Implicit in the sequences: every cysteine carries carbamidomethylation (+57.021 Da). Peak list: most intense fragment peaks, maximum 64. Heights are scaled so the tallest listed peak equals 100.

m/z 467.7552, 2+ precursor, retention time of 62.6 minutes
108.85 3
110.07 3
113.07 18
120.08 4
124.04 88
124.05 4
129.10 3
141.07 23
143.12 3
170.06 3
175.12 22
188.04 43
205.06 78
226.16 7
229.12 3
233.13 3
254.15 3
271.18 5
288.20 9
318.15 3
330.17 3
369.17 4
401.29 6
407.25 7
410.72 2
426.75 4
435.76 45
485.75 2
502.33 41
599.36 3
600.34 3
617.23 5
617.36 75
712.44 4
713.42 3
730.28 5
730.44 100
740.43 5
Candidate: GM(+15.99)IDTLLR
Probability: 0.99
PTMs: oxidation on M2; Explained intensity: 65%; Cleavages seen: 6 of 7; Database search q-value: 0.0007; Protein match: Chorion peroxidase (RvY_08671-1, A0A1D1V6M2); Position in protein: 700-707
Peak assignments:
| m/z | ion |
|---|---|
| 730.44 | y6 |
| 205.06 | b2 |
| 617.36 | y5 |
| 435.76 | p-CH4SO++ |
| 502.33 | y4 |
| 141.07 | b2-CH4SO |
| 175.12 | y1 |
| 288.20 | y2 |
| 401.29 | y3 |
| 271.18 | y2-NH3 |
| 369.17 | b4-CH4SO |
| 229.12 | int ID |
| 713.42 | y6-NH3 |
| 254.15 | b3-CH4SO |
| 330.17 | int IDT |

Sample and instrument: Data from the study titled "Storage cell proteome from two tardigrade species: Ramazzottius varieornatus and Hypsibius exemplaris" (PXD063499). Organisms in this study: Ramazzottius varieornatus and Hypsibius exemplaris. Experimental condition: material: storage cells; treatment: starved 48 h. The peptides result from digestion with trypsin. MS instrument: Orbitrap Exploris 480 | fragmentation: HCD.